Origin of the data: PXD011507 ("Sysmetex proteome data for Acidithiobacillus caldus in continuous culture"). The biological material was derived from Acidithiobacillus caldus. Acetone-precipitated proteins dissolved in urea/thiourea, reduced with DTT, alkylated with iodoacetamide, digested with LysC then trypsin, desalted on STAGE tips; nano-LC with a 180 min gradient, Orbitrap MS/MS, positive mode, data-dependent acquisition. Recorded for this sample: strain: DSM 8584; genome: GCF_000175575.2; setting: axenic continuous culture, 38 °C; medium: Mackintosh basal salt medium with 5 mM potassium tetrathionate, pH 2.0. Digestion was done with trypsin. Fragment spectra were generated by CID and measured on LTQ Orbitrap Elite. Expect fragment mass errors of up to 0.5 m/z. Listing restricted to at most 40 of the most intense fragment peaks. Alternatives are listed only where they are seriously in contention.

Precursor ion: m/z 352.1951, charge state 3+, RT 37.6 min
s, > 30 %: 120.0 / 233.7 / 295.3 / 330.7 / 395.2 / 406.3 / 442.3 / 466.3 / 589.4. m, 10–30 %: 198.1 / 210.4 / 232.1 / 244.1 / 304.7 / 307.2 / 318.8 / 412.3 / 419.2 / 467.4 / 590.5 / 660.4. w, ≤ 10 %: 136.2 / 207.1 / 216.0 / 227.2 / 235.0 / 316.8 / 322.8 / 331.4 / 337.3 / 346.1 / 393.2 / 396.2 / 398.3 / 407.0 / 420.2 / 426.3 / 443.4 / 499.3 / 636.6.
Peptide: KVDVFAYGR (confident)
PTMs: none
Molecular formula: C49H75N13O13
Calculated monoisotopic mass: 1053.5607 Da
Precursor mass error: +2.6 ppm
Share of listed intensity explained: 73%
Backbone bonds with an ion: 4 of 8
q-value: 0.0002
Measured neutral mass: 1053.563 Da
Order not fixed by the main ion series: K1-V4, G8-R9
Peak assignments:
Imm-F	120.0
Imm-Y	136.2
y3++	198.1
y2	232.1
y4++	233.7
b5++	295.3
y5++	307.2
b6++	330.7
y3	395.2
y3 iso1	396.2
b7++	412.3
b4	442.3
b4 iso1	443.4
y4	466.3
y4 iso1	467.4
b5	589.4
b5 iso1	590.5
b6	660.4